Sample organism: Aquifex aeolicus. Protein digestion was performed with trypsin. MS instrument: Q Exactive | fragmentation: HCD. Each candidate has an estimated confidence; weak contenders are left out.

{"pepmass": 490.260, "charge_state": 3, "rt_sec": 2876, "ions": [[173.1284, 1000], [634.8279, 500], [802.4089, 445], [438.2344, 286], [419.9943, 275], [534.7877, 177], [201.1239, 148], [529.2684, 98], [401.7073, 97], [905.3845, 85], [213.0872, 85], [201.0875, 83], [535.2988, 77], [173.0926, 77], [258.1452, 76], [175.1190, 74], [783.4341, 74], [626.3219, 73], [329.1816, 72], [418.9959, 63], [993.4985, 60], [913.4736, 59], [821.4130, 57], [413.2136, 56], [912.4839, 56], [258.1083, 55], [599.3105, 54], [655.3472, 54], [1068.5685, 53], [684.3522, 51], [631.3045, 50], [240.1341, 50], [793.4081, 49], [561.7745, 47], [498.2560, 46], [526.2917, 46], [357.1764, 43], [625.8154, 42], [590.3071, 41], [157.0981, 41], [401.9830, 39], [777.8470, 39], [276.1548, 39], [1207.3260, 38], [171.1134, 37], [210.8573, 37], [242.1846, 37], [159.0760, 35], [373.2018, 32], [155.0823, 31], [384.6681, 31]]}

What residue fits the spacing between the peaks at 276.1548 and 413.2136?
It works out to 137.0588, which fits histidine (H) (residue mass 137.0589).

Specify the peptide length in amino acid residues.
Peptide length = 13 residues.

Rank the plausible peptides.
1. TVAEGVEKEIHEK	0.99

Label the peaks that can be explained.
157.0981 int(GV)
171.1134 int(VA)
173.0926 int(AE-CO)
173.1284 a2
201.0875 int(AE)
201.1239 b2
258.1083 int(AEG)
258.1452 y2-H2O
276.1548 y2
357.1764 int(VAEG)
413.2136 y3
526.2917 y4
534.7877 y9 2+
590.3071 y10-H2O 2+
599.3105 y10 2+
625.8154 y11-H2O 2+
626.3219 y11-NH3 2+
634.8279 y11 2+
655.3472 y5
684.3522 y12 2+
783.4341 y6
912.4839 y7
1068.5685 y9